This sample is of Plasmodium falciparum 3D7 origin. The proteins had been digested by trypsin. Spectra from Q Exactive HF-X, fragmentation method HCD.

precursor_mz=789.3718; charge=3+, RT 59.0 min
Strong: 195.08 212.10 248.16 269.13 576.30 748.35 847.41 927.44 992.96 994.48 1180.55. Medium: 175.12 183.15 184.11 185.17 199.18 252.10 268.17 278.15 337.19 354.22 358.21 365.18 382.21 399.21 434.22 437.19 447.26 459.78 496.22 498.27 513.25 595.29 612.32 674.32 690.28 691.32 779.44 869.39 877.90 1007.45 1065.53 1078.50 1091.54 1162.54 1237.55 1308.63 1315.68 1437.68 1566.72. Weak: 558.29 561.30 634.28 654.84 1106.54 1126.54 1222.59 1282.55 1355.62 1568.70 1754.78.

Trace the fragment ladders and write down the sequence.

Precursor record: m/z 789.3718 | charge 3+ | neutral mass 2365.094 Da.

We read the y series from the C-terminus, starting from water plus a proton (19.018):
y2 248.16: +229.14 = a gap that could be K + T
y4 447.26: +199.10 = a gap that could be A + Q
y5 576.30: +129.04 = E
y6 691.32: +115.02 = D
y7 748.35: +57.03 = G
y8 847.41: +99.06 = V
y9 994.48: +147.07 = F
y10 1065.53: +71.05 = A
y11 1180.55: +115.02 = D
y12 1308.63: +128.08 = K
y13 1437.68: +129.05 = E
y14 1566.72: +129.04 = E
y16 1754.78: +188.06 = a gap that could be G + M, or S + T
Beyond the last y ion, up to the whole peptide (MH+): 611.32 = a gap of unknown composition

Series: b; read from: N-terminus; start: a proton (1.007):
b2 212.10: +211.09 = a gap that could be N + P
b3 269.13: +57.03 = G
b4 382.21: +113.08 = L/I
b5 513.25: +131.04 = M
b6 612.32: +99.07 = V

So far the sequence reads <211.09>GLMV<188.06>EEKDAFVGDE<199.10><229.14>, with masses in place of the unread parts. Leu and Ile weigh the same, so both are written L.

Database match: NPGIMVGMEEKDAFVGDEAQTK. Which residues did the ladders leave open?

- NP: calculated 211.096, observed 211.09
- GM: calculated 188.062, observed 188.06
- AQ: calculated 199.096, observed 199.10
- TK: calculated 229.143, observed 229.14
The whole peptide comes to 2365.093 Da, against 2365.094 measured.

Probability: 0.99
Fragment matches: 748.35 y7 | 212.10 b2 | 847.41 y8 | 269.13 b3 | 994.48 y9 | 1180.55 y11 | 992.96 y18^2 | 248.16 y2 | 576.30 y5 | 927.44 y17^2 | 195.08 b2-17 | 877.90 y16^2 | 1065.53 y10 | 365.18 b4-17 | 252.10 b3-17 | 268.17 internal-PGI | 382.21 b4 | 447.26 y4 | 184.11 a2 | 513.25 b5 | 399.21 internal-PGIM | 354.22 a4 | 496.22 b5-17 | 1308.63 y12 | 691.32 y6 | 595.29 b6-17 | 869.39 y16-17^2 | 358.21 y3-18 | 498.27 internal-PGIMV | 1437.68 y13 | 1162.54 y11-18 | 612.32 b6 | 1566.72 y14 | 654.84 y12^2 | 1355.62 b13-17 | 1126.54 y21^2 | 558.29 y5-18 | 1754.78 y16